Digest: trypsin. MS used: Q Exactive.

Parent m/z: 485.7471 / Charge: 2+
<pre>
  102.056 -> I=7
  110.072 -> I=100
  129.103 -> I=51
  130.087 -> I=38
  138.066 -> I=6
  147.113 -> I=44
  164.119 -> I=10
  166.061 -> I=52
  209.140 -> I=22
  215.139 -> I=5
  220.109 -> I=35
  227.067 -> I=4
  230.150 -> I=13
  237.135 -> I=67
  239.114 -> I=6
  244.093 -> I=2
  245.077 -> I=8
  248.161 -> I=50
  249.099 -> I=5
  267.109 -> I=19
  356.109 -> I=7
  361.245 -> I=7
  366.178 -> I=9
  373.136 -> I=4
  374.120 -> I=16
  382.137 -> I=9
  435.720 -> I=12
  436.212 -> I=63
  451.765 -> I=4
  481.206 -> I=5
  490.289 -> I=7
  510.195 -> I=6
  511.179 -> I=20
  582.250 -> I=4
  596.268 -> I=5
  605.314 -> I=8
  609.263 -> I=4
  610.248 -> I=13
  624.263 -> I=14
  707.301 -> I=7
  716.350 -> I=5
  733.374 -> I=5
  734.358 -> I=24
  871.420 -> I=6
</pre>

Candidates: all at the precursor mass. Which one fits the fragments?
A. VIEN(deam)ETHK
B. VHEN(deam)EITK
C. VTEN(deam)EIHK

Option B. b and y ions matched: 3 for A, 12 for B and 3 for C.

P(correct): 0.99
Matched peaks:
ion	m/z
imm(E)	102.056
imm(H)	110.072
y1-H2O	129.103
y1-NH3	130.087
y1	147.113
a2	209.140
internal-IT	215.139
internal-EN(deam)-H2O	227.067
y2-H2O	230.150
b2	237.135
internal-HE-CO	239.114
internal-EN(deam)	245.077
y2	248.161
internal-HE-H2O	249.099
internal-HE	267.109
internal-EN(deam)E-H2O	356.109
y3	361.245
b3	366.178
internal-EN(deam)E	374.120
internal-HEN(deam)	382.137
y7²⁺	436.212
b4	481.206
y4	490.289
internal-HEN(deam)E	511.179
a5	582.250
y5	605.314
b5	610.248
y6-H2O	716.350
y6	734.358
y7	871.420